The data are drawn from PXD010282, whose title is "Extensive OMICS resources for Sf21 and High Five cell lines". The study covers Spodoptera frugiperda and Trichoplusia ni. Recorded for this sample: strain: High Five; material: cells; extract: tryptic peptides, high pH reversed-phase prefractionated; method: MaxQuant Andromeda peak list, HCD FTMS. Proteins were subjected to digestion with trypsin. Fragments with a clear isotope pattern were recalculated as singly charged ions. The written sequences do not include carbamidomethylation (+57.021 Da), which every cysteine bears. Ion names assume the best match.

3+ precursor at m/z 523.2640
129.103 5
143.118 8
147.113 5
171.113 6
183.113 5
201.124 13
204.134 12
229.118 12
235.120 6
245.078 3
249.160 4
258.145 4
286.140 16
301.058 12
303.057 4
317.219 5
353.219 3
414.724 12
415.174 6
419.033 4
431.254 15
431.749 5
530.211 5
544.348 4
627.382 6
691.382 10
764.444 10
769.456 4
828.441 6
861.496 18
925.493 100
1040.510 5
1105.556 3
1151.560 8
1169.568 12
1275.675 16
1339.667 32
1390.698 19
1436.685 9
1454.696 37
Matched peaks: 147.113 = y1+ +K, 204.134 = y2+ +G, 317.219 = y3+ +L, 544.348 = y5+ +LN, 691.382 = y6+ +M(+15.99), 828.441 = y7+ +H, 414.724 = y7++, 925.493 = y8+ +P, 1169.568 = y10+ +ED, 1339.667 = y12+ +GL, 1454.696 = y13+ +D, 229.118 = b2+ +ID, 286.140 = b3+ +G, 129.103 = y1-H2O+, 627.382 = y6-CH4SO+, 764.444 = y7-CH4SO+, 861.496 = y8-CH4SO+, 1151.560 = y10-H2O+, 1275.675 = y12-CH4SO+, 1390.698 = y13-CH4SO+, 1436.685 = y13-H2O+, 201.124 = a2+, 258.145 = a3+, 143.118 = int GL-CO, 171.113 = int GL, 235.120 = int PH, 245.078 = int ED
Peptide matches:
1. IDGLEDPHM(+15.99)LNLGK (99%)
PTMs: oxidation on M9
Chemical formula: C67H110N18O23S
Monoisotopic mass: 1566.7712 Da
Precursor error: -0.7 ppm
Matched intensity: 84%
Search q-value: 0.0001
Protein match: Pre-rRNA-processing protein TSR1 homolog (LOC113502382, A0A7E5WGA3)
Location: 300-313